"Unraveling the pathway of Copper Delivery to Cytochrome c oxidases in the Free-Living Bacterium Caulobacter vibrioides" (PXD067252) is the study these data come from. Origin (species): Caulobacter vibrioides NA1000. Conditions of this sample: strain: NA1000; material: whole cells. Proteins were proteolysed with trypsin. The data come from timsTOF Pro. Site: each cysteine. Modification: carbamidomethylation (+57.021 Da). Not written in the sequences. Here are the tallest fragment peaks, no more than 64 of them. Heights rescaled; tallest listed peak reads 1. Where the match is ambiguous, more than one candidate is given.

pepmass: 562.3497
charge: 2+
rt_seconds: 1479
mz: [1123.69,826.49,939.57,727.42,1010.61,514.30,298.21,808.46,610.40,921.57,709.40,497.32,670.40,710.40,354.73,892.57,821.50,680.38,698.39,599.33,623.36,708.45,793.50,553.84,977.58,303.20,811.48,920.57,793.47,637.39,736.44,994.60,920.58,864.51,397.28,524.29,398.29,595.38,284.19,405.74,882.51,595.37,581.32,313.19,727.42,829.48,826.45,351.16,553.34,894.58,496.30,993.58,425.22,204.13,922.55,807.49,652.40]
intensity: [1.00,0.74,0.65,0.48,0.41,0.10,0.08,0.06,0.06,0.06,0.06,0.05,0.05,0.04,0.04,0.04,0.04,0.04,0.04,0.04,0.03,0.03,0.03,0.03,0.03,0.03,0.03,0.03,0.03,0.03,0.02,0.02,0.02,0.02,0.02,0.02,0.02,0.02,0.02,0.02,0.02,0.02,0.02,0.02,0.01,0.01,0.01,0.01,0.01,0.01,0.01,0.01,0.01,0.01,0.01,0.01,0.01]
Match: LAIVGRPNVGK, probability 99%
Monoisotopic mass: 1122.6873 Da
Precursor mass error: -2.2 ppm
Explained intensity: 82%
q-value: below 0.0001
Protein: GTPase Der (der, A0A0H3CA55)
Taxon: Caulobacter vibrioides
Measured neutral mass: 1122.685 Da
Order not shown by the fragments: P7-N8
Ions assigned: 204.13: y2 | 284.19: internal-AIV | 298.21: b3 | 303.20: y3 | 313.19: internal-VGR | 397.28: b4 | 514.30: y5 | 553.34: p-H2O^2+ | 553.84: p-NH3^2+ | 610.40: b6 | 670.40: y6 | 710.40: y7-NH3 | 727.42: y7 | 793.50: a8 | 821.50: b8 | 826.49: y8 | 892.57: a9 | 920.57: b9 | 922.55: y9-NH3 | 939.57: y9 | 977.58: b10 | 993.58: y10-NH3 | 1010.61: y10 | 1123.69: p